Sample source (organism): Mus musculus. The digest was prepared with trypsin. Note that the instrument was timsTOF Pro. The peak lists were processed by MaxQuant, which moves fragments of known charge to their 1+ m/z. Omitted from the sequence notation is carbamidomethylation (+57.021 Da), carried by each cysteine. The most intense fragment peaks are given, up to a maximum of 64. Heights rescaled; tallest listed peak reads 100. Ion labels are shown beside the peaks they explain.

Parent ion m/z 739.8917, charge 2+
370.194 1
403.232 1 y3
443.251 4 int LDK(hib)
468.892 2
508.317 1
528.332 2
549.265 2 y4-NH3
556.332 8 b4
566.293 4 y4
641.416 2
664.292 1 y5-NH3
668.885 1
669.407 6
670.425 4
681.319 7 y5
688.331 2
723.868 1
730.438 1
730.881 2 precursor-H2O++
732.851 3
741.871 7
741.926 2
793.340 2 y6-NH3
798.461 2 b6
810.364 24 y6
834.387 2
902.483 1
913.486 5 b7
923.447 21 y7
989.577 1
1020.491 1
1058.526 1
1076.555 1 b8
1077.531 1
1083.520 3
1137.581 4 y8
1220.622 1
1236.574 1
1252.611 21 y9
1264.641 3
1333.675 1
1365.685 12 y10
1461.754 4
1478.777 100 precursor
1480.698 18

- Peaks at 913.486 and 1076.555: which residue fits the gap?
  Spacing 163.069 -> tyrosine (Y), residue mass 163.063.

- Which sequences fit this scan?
  ILDK(hib)LEDYQQK [0.90]